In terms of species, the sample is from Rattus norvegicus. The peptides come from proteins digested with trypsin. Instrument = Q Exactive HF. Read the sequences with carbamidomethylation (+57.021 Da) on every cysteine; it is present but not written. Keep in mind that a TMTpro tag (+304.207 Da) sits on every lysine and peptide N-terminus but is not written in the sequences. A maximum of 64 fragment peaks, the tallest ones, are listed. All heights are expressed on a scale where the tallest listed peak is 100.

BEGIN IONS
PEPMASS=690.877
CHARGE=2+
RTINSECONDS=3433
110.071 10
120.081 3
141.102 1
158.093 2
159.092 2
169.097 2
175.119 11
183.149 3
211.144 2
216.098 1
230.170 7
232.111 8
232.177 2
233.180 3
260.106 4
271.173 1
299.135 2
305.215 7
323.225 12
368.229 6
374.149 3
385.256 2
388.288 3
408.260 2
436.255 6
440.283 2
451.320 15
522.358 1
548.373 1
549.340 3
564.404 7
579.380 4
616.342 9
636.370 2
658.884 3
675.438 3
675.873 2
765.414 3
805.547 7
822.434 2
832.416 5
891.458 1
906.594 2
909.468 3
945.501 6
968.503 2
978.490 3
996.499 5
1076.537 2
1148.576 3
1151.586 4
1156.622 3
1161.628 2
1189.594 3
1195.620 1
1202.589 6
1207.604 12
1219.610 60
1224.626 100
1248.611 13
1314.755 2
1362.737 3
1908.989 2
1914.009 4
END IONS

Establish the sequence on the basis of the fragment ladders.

Precursor neutral mass is 1379.739 Da (m/z 690.877, charge state 2+).

For the y series, read from the C-terminus and start from water plus a proton (19.018):
y1 175.119: +156.101 = R
y3 385.256: +210.137 = a gap, perhaps L/I + P
y? 616.342: +231.086 = a gap, perhaps A + C(+57.02)
y? 832.416: +216.074 = a gap, perhaps D + T, or E + S
y? 945.501: +113.085 = L/I
Subtract the last y ion from the whole peptide (MH+): 435.25 = M with the terminal +304.21

b-ion series, N-terminus onward, starting at 1.007 (a proton):
b1 436.255: +435.248 = M with the terminal +304.21
b2 549.340: +113.085 = L/I
b3 636.370: +87.030 = S
b4 765.414: +129.044 = E
b5 822.434: +57.020 = G
b6 909.468: +87.034 = S
b7 996.499: +87.031 = S
From the last b ion to the whole peptide (MH+, less water): 366.24 = an open gap

That gives MLSEGSS{210.137}R; these steps do not settle the rest. Any L could be I.

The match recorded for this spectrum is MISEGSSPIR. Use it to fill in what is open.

Gap 210.137 -> PI (210.137)
Calculated mass 1379.740 Da; observed 1379.739 Da.

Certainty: very high, 99%
Fragment assignments:
175.119  y1
385.256  y3
616.342  y6
832.416  y8
945.501  y9
436.255  b1
549.340  b2
636.370  b3
765.414  b4
822.434  b5
909.468  b6
996.499  b7
158.093  y1-NH3
271.173  y2-NH3
368.229  y3-NH3
891.458  b6-H2O
978.490  b7-H2O
408.260  a1
968.503  a7
305.215  tag ion